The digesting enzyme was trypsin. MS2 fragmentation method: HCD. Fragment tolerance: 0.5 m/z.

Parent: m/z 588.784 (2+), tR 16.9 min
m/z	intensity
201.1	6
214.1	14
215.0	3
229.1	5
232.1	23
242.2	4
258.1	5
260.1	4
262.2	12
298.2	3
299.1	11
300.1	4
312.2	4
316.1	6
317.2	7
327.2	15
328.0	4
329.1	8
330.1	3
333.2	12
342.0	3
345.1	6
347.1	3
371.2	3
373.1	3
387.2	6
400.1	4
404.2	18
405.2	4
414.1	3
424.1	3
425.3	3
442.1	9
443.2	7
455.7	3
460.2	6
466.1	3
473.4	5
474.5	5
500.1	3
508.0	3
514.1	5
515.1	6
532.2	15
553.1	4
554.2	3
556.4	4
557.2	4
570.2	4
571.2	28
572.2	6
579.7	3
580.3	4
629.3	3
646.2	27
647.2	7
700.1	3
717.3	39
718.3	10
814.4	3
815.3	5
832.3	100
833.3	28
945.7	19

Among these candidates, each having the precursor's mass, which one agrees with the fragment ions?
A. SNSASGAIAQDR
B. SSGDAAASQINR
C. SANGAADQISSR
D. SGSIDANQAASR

D - SGSIDANQAASR.

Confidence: very strong, 99%
Marked peaks: 832.3 = y8, 717.3 = y7, 833.3 = y8 M+1, 646.2 = y6, 232.1 = b3, 945.7 = y9, 404.2 = y4, 532.2 = y5, 327.2 = b4-H2O, 214.1 = b3-H2O, 333.2 = y3, 262.2 = y2, 718.3 = y7 M+1, 442.1 = b5-H2O, 317.2 = a4, 647.2 = y6 M+1, 316.1 = y3-NH3, 345.1 = b4, 460.2 = b5, 815.3 = y8-NH3, 405.2 = y4 M+1, 814.4 = y8-H2O, 629.3 = y6-NH3